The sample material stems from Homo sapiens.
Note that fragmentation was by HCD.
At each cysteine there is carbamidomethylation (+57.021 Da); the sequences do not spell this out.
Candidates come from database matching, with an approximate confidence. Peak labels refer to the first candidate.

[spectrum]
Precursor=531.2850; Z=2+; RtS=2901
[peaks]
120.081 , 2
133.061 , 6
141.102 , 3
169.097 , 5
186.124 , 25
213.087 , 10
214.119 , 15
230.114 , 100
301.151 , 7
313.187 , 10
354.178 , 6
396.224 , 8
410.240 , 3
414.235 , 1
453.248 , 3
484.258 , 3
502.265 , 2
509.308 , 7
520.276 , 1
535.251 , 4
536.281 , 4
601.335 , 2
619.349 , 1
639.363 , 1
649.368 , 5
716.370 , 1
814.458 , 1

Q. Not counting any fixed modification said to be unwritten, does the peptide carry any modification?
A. No reportable modification.

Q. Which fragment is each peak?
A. 133.061 = y1, 230.114 = y2, 301.151 = y3, 535.251 = y5, 214.119 = b2, 313.187 = b3, 414.235 = b4, 213.087 = y2-17, 396.224 = b4-18, 509.308 = b5-18, 186.124 = a2, 141.102 = int. AP-28, 169.097 = int. AP, 120.081 = Imm-F

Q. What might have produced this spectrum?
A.
1. NVVTIFSAPN (confidence 0.99)

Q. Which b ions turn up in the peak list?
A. b2, b3 and b4.

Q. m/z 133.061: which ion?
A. The signal at m/z 133.061 corresponds to y1, namely the last residue (N), charge 1+.

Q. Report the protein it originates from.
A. Serine/threonine-protein phosphatase 2A catalytic subunit alpha isoform (PPP2CA, P67775), residues 255 to 264 (other genes whose proteins hold it: 1).

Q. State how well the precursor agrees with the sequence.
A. The error is +0.1 ppm, given a calculated m/z of 531.2849.